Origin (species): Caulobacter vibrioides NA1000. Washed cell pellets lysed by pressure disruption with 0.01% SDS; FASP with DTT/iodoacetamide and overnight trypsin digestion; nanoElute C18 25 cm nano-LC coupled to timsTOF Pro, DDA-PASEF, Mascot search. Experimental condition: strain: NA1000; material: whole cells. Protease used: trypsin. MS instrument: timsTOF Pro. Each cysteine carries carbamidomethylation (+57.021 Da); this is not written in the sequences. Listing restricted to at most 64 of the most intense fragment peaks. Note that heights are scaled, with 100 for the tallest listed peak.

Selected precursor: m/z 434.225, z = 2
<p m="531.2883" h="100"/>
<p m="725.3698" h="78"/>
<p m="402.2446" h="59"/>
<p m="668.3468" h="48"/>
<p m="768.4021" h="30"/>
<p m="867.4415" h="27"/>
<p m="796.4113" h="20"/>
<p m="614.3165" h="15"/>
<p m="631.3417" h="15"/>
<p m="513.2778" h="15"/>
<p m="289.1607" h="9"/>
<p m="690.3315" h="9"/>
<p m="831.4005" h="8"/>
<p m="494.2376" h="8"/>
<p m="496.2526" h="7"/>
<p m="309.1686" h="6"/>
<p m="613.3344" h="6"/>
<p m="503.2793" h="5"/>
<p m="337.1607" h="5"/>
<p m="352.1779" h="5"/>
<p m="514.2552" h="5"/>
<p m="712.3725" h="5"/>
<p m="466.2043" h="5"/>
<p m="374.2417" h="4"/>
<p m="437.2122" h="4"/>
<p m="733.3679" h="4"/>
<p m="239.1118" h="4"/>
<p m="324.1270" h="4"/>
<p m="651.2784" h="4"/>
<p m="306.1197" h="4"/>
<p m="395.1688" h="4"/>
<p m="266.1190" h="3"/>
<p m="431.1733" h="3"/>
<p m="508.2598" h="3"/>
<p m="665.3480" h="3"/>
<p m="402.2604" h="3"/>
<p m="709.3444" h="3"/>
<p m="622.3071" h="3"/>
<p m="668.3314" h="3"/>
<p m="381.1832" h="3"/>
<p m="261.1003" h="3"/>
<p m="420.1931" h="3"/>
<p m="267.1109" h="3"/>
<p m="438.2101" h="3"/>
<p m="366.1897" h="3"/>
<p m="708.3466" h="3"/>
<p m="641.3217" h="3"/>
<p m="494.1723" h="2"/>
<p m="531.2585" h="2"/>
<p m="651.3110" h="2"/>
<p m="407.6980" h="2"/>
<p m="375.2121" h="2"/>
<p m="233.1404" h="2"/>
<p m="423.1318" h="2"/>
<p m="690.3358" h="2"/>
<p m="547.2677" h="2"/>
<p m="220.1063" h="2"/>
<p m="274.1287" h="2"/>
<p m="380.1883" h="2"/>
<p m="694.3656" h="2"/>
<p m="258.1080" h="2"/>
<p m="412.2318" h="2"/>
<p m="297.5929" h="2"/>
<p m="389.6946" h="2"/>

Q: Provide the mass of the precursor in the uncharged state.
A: 866.435 Da; that is (m/z − 1.00728) times 2.

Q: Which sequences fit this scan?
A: AAGHELGGR, confident

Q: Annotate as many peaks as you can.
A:
mz,ion
531.2883,y5
725.3698,y7
402.2446,y4
668.3468,y6
867.4415,prec
796.4113,y8
513.2778,y5-H2O
289.1607,y3
309.1686,a4
337.1607,b4
514.2552,y5-NH3
466.2043,b5
437.2122,GHEL internal
239.1118,HE-CO internal
395.1688,AGHE internal
267.1109,HE internal
438.2101,a5
708.3466,y7-NH3
651.3110,y6-NH3
389.6946,y8-H2O 2+

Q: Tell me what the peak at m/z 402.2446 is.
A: The signal at m/z 402.2446 is annotated y4: the last 4 residues (LGGR), charge 1+.

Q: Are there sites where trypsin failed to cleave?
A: It has none.